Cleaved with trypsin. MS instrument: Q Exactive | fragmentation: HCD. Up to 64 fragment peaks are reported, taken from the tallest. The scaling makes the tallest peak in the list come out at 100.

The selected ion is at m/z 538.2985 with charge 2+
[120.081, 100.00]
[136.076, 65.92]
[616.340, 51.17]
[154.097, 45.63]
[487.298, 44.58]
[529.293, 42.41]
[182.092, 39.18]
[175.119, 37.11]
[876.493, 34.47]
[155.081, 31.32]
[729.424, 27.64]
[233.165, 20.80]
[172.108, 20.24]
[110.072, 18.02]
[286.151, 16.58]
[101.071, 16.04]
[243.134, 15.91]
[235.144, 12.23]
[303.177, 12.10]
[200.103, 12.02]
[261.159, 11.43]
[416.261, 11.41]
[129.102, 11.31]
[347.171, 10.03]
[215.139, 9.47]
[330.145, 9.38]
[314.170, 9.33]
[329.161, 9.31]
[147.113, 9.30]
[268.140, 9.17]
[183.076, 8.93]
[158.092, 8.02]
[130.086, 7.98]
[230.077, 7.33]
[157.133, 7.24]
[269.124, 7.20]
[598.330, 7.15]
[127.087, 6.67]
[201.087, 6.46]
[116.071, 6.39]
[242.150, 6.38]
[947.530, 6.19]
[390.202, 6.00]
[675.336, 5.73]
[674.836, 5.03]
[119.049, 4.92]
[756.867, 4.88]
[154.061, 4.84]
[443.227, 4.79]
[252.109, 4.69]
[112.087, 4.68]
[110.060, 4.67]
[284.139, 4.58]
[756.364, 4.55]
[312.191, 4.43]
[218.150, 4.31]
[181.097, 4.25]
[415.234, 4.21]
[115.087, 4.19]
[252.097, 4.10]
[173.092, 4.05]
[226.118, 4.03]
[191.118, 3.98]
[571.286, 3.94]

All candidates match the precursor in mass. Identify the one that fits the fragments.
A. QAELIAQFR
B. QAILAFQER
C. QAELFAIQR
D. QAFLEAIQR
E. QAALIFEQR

Answer D: QAFLEAIQR. Ion matches (b and y): 4 for A, 4 for B, 7 for C, 10 for D and 5 for E.

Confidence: very high
Identified fragments: y1 (175.119), y2 (303.177), y3 (416.261), y4 (487.298), y5 (616.340), y6 (729.424), y7 (876.493), y8 (947.530), b2 (200.103), b3 (347.171), y1-NH3 (158.092), y2-NH3 (286.151), y5-H2O (598.330), b2-H2O (182.092), b2-NH3 (183.076), b3-H2O (329.161), b3-NH3 (330.145), b4-NH3 (443.227), b5-H2O (571.286), a1 (101.071), a2 (172.108), p-H2O++ (529.293), int(EA-CO) (173.092), int(EA) (201.087), int(LE-CO) (215.139), int(FL-CO) (233.165), int(IQ) (242.150), int(LE) (243.134), int(FL) (261.159), int(LEA) (314.170), int(FLE) (390.202), immonium R-NH3 (112.087), immonium F (120.081)